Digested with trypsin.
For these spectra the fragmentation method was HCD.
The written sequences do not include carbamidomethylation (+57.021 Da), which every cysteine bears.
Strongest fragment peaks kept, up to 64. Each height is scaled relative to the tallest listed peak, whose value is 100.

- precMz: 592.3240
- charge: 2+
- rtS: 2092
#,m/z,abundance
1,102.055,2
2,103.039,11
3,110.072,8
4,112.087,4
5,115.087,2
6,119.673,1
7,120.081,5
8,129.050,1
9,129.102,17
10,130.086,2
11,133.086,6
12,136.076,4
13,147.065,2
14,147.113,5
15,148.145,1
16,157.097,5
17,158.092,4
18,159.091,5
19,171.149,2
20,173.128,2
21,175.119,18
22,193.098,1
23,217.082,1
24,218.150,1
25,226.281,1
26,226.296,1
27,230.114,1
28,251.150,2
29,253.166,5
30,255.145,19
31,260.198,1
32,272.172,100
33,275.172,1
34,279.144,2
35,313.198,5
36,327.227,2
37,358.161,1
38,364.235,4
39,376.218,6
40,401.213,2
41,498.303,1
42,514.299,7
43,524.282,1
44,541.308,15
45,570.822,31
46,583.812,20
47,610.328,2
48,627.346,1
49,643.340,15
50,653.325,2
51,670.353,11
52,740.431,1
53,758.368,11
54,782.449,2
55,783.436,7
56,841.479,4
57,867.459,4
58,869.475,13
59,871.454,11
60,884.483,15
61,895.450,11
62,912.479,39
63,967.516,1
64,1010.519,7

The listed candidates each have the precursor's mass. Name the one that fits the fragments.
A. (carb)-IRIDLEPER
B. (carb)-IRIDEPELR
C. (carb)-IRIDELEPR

Candidate C. Matched b and y ion counts: 9 for A, 9 for B and 13 for C.

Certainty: highly likely, 90%
Peak annotations: 102.055: Imm-E, 112.087: Imm-R-17, 129.102: a1, 157.097: b1, 158.092: y1-17, 175.119: y1, 255.145: y2-17, 272.172: y2, 313.198: b2, 358.161: internal IDE, 401.213: y3, 514.299: y4, 524.282: b4-17, 541.308: b4, 583.812: parent-17^2+, 643.340: y5, 653.325: b5-17, 670.353: b5, 758.368: y6, 783.436: b6, 871.454: y7, 884.483: a7, 895.450: b7-17, 912.479: b7, 1010.519: y8-17